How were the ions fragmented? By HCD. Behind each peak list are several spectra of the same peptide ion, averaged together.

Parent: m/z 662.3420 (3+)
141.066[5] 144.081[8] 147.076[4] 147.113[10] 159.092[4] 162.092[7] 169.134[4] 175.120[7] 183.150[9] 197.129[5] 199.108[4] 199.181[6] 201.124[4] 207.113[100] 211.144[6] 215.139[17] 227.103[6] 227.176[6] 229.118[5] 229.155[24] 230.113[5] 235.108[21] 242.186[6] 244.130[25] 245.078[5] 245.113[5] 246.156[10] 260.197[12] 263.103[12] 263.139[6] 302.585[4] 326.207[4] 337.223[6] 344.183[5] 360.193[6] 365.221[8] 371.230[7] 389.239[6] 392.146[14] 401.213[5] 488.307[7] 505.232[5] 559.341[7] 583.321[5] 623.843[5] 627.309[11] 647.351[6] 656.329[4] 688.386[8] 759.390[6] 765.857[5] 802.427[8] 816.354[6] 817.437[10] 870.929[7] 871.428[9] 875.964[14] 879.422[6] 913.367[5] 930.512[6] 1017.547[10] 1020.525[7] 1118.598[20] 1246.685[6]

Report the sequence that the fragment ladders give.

Neutral mass 1984.004 Da (precursor m/z 662.3420, 3+).

The y ladder begins at 19.018 (water plus a proton) and is read from the C-terminus:
y1 147.113: +128.095 = K
y2 260.197: +113.084 = L/I
y3 389.239: +129.042 = E
y4 488.307: +99.068 = V
y5 559.341: +71.034 = A
y6 688.386: +129.045 = E
y7 817.437: +129.051 = E
y8 930.512: +113.075 = L/I
y9 1017.547: +87.035 = S
y10 1118.598: +101.051 = T
y11 1246.685: +128.087 = K
Subtract the last y ion from the whole peptide (MH+): 738.33 = an unresolved gap

From these steps alone: [738.33]KTSLEEAVELK. L stands for leucine or isoleucine, which have the same mass.

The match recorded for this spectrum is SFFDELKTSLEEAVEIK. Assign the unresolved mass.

738.33 Da is SFFDEL, whose residues add up to 738.322.
Its calculated mass is 1984.004 Da, and the precursor gives 1984.004.

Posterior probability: 99%
Identified fragments: 207.113 = a_2, 235.108 = b_2, 1118.598 = y_10, 875.964 = y_15++, 392.146 = internal FDE, 263.103 = internal FD, 260.197 = y_2, 147.113 = y_1, 817.437 = y_7, 1017.547 = y_9, 688.386 = y_6, 802.427 = y_14++, 488.307 = y_4, 559.341 = y_5, 371.230 = y_3-H2O, 389.239 = y_3, 242.186 = y_2-H2O, 930.512 = y_8, 1246.685 = y_11, 229.118 = internal VE, 245.078 = internal DE, 623.843 = y_11++, 505.232 = internal FDEL, 656.329 = p-H2O+++, 201.124 = internal SL